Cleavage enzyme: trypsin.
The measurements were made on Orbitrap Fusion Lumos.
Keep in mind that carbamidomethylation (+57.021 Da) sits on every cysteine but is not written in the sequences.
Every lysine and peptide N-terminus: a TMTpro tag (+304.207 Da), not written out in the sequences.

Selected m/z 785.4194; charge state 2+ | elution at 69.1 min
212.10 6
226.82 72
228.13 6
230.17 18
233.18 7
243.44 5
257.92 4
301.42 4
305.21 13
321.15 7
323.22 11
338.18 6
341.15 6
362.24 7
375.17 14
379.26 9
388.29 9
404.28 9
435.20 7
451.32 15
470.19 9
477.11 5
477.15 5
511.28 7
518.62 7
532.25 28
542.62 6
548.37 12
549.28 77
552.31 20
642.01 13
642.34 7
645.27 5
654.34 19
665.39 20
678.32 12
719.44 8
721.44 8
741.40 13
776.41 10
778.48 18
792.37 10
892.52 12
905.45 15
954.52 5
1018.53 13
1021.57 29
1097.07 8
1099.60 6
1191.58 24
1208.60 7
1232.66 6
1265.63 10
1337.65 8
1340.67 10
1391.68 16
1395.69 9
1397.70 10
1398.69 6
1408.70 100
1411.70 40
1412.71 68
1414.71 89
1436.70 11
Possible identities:
#1 GW[+3.9949]LLNEPNYR (90%)
Modifications: oxidation to kynurenine on W2 | Theoretical neutral mass: 1568.8272 Da
Peak labels: 338.18 -> y2, 549.28 -> y4, 678.32 -> y5, 792.37 -> y6, 905.45 -> y7, 1018.53 -> y8, 1208.60 -> y9, 362.24 -> b1, 552.31 -> b2, 665.39 -> b3, 778.48 -> b4, 892.52 -> b5, 1021.57 -> b6, 1232.66 -> b8, 321.15 -> y2-NH3, 435.20 -> y3-NH3, 532.25 -> y4-NH3, 1191.58 -> y9-NH3, 776.41 -> precursor-H2O²⁺, 341.15 -> int(NEP), 375.17 -> int(PNY), 305.21 -> intact tag